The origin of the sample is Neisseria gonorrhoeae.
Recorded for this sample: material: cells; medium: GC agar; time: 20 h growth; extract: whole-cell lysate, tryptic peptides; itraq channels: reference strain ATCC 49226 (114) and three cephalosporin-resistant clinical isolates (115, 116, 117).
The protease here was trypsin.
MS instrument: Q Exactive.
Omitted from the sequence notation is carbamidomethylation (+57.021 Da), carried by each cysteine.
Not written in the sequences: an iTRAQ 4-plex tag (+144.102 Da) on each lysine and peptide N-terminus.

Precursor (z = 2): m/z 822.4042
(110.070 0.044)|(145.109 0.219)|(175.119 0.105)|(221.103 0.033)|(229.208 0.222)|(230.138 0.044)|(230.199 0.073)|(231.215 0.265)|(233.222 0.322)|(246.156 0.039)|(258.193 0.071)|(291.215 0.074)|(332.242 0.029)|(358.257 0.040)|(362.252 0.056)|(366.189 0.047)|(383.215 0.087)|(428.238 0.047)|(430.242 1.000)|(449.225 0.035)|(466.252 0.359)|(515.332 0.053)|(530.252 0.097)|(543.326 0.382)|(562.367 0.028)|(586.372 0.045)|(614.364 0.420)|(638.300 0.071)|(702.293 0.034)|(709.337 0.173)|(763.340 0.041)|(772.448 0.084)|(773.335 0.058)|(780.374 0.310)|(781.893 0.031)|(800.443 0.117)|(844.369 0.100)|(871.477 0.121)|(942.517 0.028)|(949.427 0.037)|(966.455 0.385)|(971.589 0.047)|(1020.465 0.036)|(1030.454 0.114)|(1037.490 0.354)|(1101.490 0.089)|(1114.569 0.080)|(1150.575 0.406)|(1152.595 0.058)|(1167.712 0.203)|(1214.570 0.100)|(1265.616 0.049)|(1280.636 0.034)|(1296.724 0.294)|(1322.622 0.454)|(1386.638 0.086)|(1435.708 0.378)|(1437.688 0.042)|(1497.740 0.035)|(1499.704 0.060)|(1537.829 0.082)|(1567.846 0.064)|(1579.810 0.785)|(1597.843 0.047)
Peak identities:
430.24 → b3
1322.62 → y13-CH4SO
614.36 → b5
1150.58 → y11-CH4SO
966.46 → y9-CH4SO
543.33 → b4
466.25 → y4-CH4SO
1037.49 → y10-CH4SO
780.37 → y8-CH4SO
145.11 → tag ion
709.34 → y7-CH4SO
871.48 → b7
800.44 → b6
1030.45 → y9
175.12 → y1
1214.57 → y11
844.37 → y8
530.25 → y4
1101.49 → y10
383.22 → y3
772.45 → a6
1114.57 → b10
230.20 → a1
638.30 → y6-CH4SO
258.19 → b1
773.34 → y7
515.33 → a4
366.19 → y3-NH3
586.37 → a5
110.07 → immonium H
246.16 → y2
702.29 → y6
942.52 → b8
Putative IDs:
#1 IGDLAWAAGDM(+15.99)HAR (confident, 99%)
Modifications: oxidation on M11 | Monoisotopic mass: 1642.8008 Da | Precursor mass error: -4.2 ppm | Intensity explained: 63% | Bond coverage: 11 of 13 | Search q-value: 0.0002 | Observed mass: 1642.794 Da | Order not fixed by the main ion series: G2-D3, G9-D10